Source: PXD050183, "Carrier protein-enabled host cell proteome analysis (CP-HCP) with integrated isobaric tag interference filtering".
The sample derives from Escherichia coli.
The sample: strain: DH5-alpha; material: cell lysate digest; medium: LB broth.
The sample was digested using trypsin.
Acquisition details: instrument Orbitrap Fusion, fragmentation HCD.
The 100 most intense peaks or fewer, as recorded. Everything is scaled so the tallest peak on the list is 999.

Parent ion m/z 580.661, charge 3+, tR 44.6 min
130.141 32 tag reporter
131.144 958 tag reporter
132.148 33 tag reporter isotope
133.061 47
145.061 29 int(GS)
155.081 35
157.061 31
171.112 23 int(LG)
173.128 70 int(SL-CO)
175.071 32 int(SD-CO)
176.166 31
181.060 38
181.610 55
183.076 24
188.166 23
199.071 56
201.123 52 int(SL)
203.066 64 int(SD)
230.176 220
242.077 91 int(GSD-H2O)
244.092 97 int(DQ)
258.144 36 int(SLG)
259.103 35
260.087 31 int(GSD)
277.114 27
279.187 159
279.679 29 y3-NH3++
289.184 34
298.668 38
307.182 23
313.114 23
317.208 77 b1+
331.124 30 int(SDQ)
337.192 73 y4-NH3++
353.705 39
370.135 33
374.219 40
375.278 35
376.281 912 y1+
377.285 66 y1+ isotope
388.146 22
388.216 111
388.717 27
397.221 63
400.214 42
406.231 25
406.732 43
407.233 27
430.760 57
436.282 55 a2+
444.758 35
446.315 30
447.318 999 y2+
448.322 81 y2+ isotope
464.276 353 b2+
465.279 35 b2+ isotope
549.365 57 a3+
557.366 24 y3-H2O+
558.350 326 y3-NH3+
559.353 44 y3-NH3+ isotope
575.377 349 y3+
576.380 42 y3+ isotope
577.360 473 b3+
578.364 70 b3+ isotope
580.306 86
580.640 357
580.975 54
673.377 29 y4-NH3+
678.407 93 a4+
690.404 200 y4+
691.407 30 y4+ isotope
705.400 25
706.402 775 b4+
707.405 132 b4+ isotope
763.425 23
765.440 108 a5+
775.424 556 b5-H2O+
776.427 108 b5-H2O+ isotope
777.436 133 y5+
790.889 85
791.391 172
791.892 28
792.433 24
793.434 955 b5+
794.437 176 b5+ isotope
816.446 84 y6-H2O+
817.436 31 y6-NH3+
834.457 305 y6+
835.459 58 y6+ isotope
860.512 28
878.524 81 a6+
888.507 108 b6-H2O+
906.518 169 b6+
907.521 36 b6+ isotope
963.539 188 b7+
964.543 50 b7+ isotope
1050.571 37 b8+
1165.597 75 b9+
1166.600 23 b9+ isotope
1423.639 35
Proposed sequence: [TMT6plex]-SFLESLGSDQAK[TMT6plex] [0.99]
Mods: a TMT 6/10/11-plex tag on the N-terminus and a TMT 6/10/11-plex tag on K12
Organism: Escherichia coli
Neutral mass: 1738.961 Da
Stretches of unproven order: none